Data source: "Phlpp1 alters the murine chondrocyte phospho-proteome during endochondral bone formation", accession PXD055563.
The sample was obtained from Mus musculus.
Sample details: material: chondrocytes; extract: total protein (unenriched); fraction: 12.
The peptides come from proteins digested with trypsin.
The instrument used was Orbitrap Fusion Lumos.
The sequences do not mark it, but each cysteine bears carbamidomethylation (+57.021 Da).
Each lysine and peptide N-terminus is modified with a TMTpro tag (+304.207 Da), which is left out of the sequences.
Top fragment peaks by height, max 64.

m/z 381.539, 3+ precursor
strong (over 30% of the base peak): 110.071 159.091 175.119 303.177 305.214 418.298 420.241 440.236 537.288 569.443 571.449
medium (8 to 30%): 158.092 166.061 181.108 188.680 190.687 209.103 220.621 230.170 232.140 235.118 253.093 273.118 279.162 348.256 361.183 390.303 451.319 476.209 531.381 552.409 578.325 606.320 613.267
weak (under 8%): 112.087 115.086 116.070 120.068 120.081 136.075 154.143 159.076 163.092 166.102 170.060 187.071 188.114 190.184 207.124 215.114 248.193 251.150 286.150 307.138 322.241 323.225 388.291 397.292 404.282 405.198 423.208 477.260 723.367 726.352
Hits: {"DWPHAGR": "firm"}
PTMs: only the fixed ones
Formula: C45[13C]7H76N14[15N]2O13
Monoisotopic mass: 1141.5953 Da
Matched intensity: 55%
Cleavages seen: 6 of 6
Protein: tRNA-splicing endonuclease subunit Sen34 (Tsen34, Q8BMZ5)
Taxon: Mus musculus
Observed mass: 1141.595 Da
Matched peaks: 175.119 (y1) | 232.140 (y2) | 303.177 (y3) | 440.236 (y4) | 220.621 (y4^2+) | 537.288 (y5) | 723.367 (y6) | 420.241 (b1) | 606.320 (b2) | 158.092 (y1-NH3) | 215.114 (y2-NH3) | 286.150 (y3-NH3) | 423.208 (y4-NH3) | 578.325 (a2) | 181.108 (internal HA-CO) | 207.124 (internal PH-CO) | 209.103 (internal HA) | 235.118 (internal PH) | 110.071 (imm. H) | 112.087 (imm. R-NH3) | 159.091 (imm. W) | 305.214 (cleaved tag)